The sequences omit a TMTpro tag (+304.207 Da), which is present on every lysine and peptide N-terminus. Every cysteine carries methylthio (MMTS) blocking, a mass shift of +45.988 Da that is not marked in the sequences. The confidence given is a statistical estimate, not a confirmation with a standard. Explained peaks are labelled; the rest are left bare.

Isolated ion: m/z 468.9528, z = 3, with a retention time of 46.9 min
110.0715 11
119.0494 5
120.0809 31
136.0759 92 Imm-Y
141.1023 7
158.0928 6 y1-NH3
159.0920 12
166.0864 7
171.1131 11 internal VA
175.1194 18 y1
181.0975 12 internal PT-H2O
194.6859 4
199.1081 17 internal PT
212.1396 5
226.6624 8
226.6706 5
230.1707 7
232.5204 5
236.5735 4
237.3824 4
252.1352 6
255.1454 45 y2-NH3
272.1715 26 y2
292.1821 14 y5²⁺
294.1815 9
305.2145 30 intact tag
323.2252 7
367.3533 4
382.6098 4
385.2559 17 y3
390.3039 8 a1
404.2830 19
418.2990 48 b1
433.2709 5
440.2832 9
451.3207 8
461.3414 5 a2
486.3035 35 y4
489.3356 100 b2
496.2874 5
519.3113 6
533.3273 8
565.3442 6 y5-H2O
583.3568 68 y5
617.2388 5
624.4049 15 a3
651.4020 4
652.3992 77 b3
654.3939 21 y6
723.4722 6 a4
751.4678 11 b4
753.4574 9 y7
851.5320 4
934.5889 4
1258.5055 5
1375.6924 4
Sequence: LAYVAPTIPR, very strong, 99%
Theoretical neutral mass: 1403.8461 Da | Precursor error: -6.8 ppm | Matched intensity: 75% | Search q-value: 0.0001 | Protein match: Protein phosphatase 1 regulatory subunit 12A (PPP1R12A, O14974) | Position in protein: 494-503 | Observed mass: 1403.837 Da

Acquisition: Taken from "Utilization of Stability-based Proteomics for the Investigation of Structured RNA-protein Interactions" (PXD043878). In terms of species, the sample is from Homo sapiens. Sample details: strain: LNCaP; material: nuclear lysate. Enzymatic digestion was performed using trypsin. The instrument in this experiment was Orbitrap Exploris 480; ions were fragmented by HCD.